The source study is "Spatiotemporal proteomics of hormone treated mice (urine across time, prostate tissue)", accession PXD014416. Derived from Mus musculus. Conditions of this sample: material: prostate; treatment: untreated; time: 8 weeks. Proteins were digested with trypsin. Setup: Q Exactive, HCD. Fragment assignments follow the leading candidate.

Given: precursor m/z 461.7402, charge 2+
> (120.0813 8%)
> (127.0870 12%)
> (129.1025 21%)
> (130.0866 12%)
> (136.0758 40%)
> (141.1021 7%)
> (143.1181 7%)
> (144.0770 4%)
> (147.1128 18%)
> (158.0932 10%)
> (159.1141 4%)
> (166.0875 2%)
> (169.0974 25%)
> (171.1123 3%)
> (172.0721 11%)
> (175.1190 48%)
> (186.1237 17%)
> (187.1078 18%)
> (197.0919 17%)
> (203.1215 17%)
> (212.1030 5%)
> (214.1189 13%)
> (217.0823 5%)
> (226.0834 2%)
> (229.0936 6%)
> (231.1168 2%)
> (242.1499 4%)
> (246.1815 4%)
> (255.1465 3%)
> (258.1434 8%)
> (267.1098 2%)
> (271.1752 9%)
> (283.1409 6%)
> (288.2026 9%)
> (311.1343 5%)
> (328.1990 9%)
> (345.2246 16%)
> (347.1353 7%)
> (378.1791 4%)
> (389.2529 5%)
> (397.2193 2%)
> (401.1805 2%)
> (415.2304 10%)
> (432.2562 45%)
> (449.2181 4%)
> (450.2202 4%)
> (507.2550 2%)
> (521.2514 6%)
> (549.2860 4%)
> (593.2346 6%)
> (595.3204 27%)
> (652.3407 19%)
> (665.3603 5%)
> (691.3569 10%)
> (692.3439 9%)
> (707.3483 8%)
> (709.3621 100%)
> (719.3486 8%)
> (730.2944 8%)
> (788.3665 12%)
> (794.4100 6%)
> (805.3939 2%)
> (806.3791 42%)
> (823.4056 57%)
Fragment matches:
709.3621 y7
823.4056 y8
175.1190 y1
432.2562 y4
806.3791 y8-NH3
136.0758 Y immonium
595.3204 y5
652.3407 y6
197.0919 b2-NH3
186.1237 a2
345.2246 y3
214.1189 b2
172.0721 int. NG
415.2304 y4-NH3
691.3569 y7-H2O
158.0932 y1-NH3
328.1990 y3-NH3
288.2026 y2
271.1752 y2-NH3
258.1434 int. SGL
143.1181 int. GL-CO
229.0936 int. NGG
311.1343 b4-NH3
144.0770 int. NG-CO
171.1123 int. GL
805.3939 y8-H2O
Leading candidate: VNGGYSGLR
P(correct): 99%
PTMs: none | Molecular formula: C39H63N13O13 | Calculated monoisotopic mass: 921.4668 Da | Matched intensity: 66% | Observed mass: 921.466 Da